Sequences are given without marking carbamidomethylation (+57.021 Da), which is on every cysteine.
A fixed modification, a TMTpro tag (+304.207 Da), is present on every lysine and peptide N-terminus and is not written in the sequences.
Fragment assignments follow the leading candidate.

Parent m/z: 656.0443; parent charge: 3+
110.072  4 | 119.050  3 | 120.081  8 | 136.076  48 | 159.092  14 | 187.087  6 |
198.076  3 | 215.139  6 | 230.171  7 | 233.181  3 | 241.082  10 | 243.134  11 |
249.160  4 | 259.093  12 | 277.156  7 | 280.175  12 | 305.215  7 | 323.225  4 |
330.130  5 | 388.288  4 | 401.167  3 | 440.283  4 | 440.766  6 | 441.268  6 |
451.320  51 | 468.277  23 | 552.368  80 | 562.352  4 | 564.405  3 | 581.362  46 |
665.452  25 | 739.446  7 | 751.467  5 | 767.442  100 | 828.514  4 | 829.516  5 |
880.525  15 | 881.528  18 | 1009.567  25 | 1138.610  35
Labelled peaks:
y1: 451.320
y2: 552.368
y3: 665.452
y4: 828.514
b1: 468.277
b2: 581.362
b3: 767.442
b4: 880.525
b5: 1009.567
b6: 1138.610
a1: 440.283
a3: 739.446
LT internal: 215.139
EE-H2O internal: 241.082
IE internal: 243.134
YL-CO internal: 249.160
EE internal: 259.093
YL internal: 277.156
Imm-Y: 136.076
Imm-W: 159.092
cleaved tag: 305.215
y4 isotope: 829.516
Leading candidate: YLWIEEYLTK (99%)
Modified residues: only the fixed ones
Formula: C83[13C]14H146N14[15N]4O24
Calculated monoisotopic mass: 1965.1108 Da
Precursor error: +0.1 ppm
Bonds covered: 9 of 9
Measured neutral mass: 1965.111 Da
Stretches of unproven order: none

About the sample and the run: Source species: Python bivittatus. Sample details: material: heart ventricle tissue; mixed: pooled feeding timepoints (TMT multiplex). Digestion: trypsin. Note that the instrument was Q Exactive HF-X. Fragment peaks have been charge-reduced to 1+ wherever their charge could be determined.